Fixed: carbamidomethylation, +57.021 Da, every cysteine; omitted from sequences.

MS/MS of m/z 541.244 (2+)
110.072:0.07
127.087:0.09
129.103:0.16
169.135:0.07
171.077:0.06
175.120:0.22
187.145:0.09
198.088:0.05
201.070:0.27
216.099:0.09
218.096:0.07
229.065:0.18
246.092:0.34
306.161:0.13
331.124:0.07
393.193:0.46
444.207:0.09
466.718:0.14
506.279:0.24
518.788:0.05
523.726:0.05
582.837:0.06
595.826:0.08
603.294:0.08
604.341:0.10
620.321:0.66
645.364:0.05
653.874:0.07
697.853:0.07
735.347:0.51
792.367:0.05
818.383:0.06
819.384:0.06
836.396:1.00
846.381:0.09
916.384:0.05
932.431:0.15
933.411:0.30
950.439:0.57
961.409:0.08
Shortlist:
1) MNTDNLSMR (99%)
Mods: none
Explained intensity: 77%
Bonds covered: 8 of 8
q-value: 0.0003
Protein match: Nebulin isoform X1 (NEB, A0ABM5F1Q5)
Neutral mass: 1080.473 Da
Order not fixed by the main ion series: none
Identified fragments:
110.072:0.07 ?
127.087:0.09 ?
129.103:0.16 ?
169.135:0.07 ?
171.077:0.06 ?
175.120:0.22 y1+
187.145:0.09 ?
198.088:0.05 NT-H2O internal
201.070:0.27 ?
216.099:0.09 NT internal
218.096:0.07 a2+
229.065:0.18 b2-NH3+
246.092:0.34 b2+
306.161:0.13 y2+
331.124:0.07 NTD internal
393.193:0.46 y3+
444.207:0.09 TDNL internal
466.718:0.14 y8-H2O++
506.279:0.24 y4+
518.788:0.05 ?
523.726:0.05 ?
582.837:0.06 ?
595.826:0.08 ?
603.294:0.08 y5-NH3+
604.341:0.10 ?
620.321:0.66 y5+
645.364:0.05 ?
653.874:0.07 ?
697.853:0.07 ?
735.347:0.51 y6+
792.367:0.05 ?
818.383:0.06 y7-H2O+
819.384:0.06 y7-H2O+ M+1
836.396:1.00 y7+
846.381:0.09 ?
916.384:0.05 ?
932.431:0.15 y8-H2O+
933.411:0.30 y8-NH3+
950.439:0.57 y8+
961.409:0.08 ?

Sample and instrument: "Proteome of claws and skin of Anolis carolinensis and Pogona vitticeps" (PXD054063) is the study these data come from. Organisms in this study: Anolis carolinensis and Pogona vitticeps. The study tests whether genes linked to claws (hair keratin homologs and epidermal differentiation complex genes EDYM1 and EDCCs) are expressed as proteins in lizard claws. Claws or claw-bearing toes and skin of the green anole and bearded dragon were compared by shotgun proteomics. Tissue lysed in urea/thiourea/CHAPSO/DTT at 70 °C, homogenized, reduced, alkylated, SP3 bead cleanup, trypsin/LysC digestion, SPE; nano-LC Ultimate 3000 with Orbitrap Exploris 480 and FAIMS. Recorded for this sample: material: back skin. Proteolysis: trypsin. Mass spectrometer Orbitrap Exploris 480, fragmentation HCD.